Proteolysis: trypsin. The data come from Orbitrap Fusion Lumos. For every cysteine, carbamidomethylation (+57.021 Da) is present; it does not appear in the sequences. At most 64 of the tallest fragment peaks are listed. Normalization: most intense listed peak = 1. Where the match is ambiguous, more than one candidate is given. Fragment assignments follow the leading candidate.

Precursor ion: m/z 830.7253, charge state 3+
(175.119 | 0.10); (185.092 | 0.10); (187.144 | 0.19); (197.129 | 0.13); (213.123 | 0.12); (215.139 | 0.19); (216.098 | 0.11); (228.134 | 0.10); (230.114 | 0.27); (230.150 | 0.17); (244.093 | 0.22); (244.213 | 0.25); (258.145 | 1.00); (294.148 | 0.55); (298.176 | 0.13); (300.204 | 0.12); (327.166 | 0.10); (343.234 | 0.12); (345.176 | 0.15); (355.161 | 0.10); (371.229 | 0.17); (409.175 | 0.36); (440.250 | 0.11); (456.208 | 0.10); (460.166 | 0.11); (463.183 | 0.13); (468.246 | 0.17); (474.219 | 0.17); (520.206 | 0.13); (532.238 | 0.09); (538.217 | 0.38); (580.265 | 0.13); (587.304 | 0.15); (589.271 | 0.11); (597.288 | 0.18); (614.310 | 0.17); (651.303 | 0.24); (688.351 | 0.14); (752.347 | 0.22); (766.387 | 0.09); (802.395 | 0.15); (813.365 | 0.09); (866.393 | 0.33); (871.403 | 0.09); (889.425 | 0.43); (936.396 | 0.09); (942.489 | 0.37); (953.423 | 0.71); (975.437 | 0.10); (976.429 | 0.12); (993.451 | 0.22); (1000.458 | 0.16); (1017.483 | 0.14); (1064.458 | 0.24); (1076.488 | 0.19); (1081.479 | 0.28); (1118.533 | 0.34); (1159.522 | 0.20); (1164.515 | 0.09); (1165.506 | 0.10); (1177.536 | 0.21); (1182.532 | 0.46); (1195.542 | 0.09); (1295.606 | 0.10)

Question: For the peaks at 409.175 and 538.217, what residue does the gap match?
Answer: Observed 129.042, residue mass 129.043, matched to glutamate (E).

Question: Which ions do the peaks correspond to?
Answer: 294.148 (y2) | 409.175 (y3) | 538.217 (y4) | 651.303 (y5) | 752.347 (y6) | 866.393 (y7) | 953.423 (y8) | 1081.479 (y9) | 1182.532 (y10) | 1295.606 (y11) | 258.145 (b3) | 371.229 (b4) | 614.310 (b6) | 993.451 (b9) | 1195.542 (b11) | 345.176 (y3-64) | 474.219 (y4-64) | 520.206 (y4-18) | 587.304 (y5-64) | 688.351 (y6-64) | 802.395 (y7-64) | 889.425 (y8-64) | 936.396 (y8-17) | 1017.483 (y9-64) | 1064.458 (y9-17) | 532.238 (y9-18(2+)) | 1118.533 (y10-64) | 1164.515 (y10-18) | 1165.506 (y10-17) | 468.246 (b5-17) | 597.288 (b6-17) | 813.365 (b8-17) | 975.437 (b9-18) | 976.429 (b9-17) | 1076.488 (b10-18) | 1177.536 (b11-18) | 230.150 (a3) | 343.234 (a4) | 187.144 (internal-TL-28) | 197.129 (internal-TL-18) | 215.139 (internal-TL) | 216.098 (internal-QS) | 228.134 (internal-LN) | 230.114 (internal-TQ) | 244.093 (internal-NE) | 460.166 (internal-NETD)

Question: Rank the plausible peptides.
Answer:
1. SGLLNETDYTTLTQSNTLEDM(ox)K, 0.99

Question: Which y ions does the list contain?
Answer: y2, y3, y4, y5, y6, y7, y8, y9, y10 and y11.

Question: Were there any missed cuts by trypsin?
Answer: No.

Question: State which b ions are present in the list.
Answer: b3, b4, b6, b9 and b11.

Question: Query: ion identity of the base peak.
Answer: The signal at m/z 258.145 corresponds to b3, namely the first 3 residues (SGL), charge 1+.